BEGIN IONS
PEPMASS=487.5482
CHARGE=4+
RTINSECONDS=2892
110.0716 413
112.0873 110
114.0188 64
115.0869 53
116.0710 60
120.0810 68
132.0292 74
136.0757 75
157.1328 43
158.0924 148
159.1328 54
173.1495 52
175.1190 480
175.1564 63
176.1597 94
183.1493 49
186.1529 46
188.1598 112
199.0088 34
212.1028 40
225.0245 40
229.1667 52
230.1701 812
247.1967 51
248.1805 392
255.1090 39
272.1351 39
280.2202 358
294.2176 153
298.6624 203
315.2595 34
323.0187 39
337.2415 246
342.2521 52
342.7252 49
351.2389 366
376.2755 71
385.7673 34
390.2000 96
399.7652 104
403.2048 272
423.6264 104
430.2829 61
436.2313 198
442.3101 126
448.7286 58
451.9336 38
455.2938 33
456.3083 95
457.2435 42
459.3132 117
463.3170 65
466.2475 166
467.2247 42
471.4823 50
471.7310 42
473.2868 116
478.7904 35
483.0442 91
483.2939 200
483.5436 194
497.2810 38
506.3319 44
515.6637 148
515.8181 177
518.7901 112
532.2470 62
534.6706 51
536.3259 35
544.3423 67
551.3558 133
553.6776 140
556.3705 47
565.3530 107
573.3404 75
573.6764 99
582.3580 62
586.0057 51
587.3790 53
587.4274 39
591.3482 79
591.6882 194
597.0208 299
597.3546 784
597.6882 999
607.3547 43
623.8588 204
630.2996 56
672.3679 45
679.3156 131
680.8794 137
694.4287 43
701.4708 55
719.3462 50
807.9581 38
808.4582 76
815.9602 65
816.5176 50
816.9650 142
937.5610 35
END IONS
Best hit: (+229.16)-K(+229.16)NPIK(+229.16)FEGGNR
Conf.: firm, 99%
Next best: none
Modifications: a TMT 6/10/11-plex tag on the N-terminus, a TMT 6/10/11-plex tag on K1 and a TMT 6/10/11-plex tag on K5 | Molecular formula: C79[13C]12H150N21[15N]3O22 | Calculated monoisotopic mass: 1946.1670 Da | Precursor mass error: -1.7 ppm | Matched intensity: 37% | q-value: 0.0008 | Protein match: Protein disulfide-isomerase A4 (Pdia4, P08003) | Position in protein: 605-615 | Taxon: Mus musculus
Interpreted peaks: Imm-R-17 (112.09), Imm-F (120.08), y1-17 (158.09), y1 (175.12), tag ion (230.17), y2-17 (272.14), b1(2+) (294.22), b2-17(2+) (342.73), b2(2+) (351.24), b3(2+) (399.77), y4 (403.20), b5(3+) (423.63), b4(2+) (456.31), p-18(4+) (483.04), p-17(4+) (483.29), p-17(4+)+i (483.54), b7(3+) (515.66), y7(2+) (518.79), y5 (532.25), b8(3+) (534.67), b9(3+) (553.68), b1 (587.43), b10(3+) (591.69), y9(2+) (623.86), y10-17(2+) (672.37), y6 (679.32), y10(2+) (680.88), b2 (701.47)

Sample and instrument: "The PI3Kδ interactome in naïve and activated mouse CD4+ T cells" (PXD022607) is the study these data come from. Species: Mus musculus. Sample conditions: material: CD4+ T cell blasts; extract: streptavidin affinity purification; mixed: p110δ-AviTag vs control pull-down, unstimulated vs TCR-stimulated. Proteolysis: trypsin. Measured on Q Exactive Plus (HCD).